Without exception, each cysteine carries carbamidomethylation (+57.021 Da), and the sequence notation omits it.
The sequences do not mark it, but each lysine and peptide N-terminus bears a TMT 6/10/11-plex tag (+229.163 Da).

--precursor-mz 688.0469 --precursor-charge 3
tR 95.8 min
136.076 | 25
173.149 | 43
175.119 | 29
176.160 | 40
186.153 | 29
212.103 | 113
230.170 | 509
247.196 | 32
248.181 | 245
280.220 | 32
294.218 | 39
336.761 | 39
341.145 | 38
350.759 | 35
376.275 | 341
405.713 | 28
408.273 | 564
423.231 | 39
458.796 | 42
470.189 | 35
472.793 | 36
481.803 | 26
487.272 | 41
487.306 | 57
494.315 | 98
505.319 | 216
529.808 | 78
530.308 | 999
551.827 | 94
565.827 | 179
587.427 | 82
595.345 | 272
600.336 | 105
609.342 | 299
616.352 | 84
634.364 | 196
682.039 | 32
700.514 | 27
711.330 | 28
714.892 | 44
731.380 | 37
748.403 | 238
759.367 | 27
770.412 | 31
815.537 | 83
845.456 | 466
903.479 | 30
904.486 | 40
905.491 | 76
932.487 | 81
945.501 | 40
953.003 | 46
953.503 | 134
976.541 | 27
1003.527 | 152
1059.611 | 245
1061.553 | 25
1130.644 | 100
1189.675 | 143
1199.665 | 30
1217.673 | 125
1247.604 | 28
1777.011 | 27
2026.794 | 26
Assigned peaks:
internal-PN: 212.103
intact tag: 230.170
b(1)++: 294.218
internal-PNE: 341.145
b(2)++: 350.759
y(1): 376.275
b(3)++: 408.273
y(5)++: 423.231
internal-PNEE: 470.189
b(4)++: 472.793
y(2)-H2O: 487.306
y(2): 505.319
b(5)++: 530.308
b(6)++: 565.827
b(1): 587.427
b(7)-H2O++: 600.336
b(7)++: 609.342
y(3)-H2O: 616.352
y(3): 634.364
p-H2O+++: 682.039
b(2): 700.514
b(9)++: 714.892
y(4)-NH3: 731.380
y(4): 748.403
b(10)-H2O++: 770.412
b(3): 815.537
y(5): 845.456
y(6): 932.487
y(7): 1003.527
b(5): 1059.611
b(6): 1130.644
a(7): 1189.675
b(7)-H2O: 1199.665
b(7): 1217.673
y(9): 1247.604
Peptide call: KLDEDASPNEEK
Match probability: 0.99
Modified residues: only the fixed ones
Elemental formula: C80[13C]12H151N18[15N]3O31
Calculated monoisotopic mass: 2061.1198 Da
Mass error: -0.5 ppm
Share of listed intensity explained: 77%
Bonds covered: 11 of 11
Organism: Homo sapiens
Neutral mass: 2061.119 Da

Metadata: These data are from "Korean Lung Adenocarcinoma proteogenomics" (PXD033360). Source organism: Homo sapiens. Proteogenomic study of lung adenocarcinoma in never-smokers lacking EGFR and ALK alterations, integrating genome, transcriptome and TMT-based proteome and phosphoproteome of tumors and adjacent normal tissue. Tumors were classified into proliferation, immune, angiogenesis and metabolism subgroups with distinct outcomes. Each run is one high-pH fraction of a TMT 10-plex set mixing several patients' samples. The sample: material: lung tissue; clinical group: never-smoker lung adenocarcinoma without EGFR or ALK alteration; extract: tryptic peptides, high-pH reversed-phase fraction, global proteome; fraction: 2. Protease: trypsin. Acquired on Q Exactive with HCD.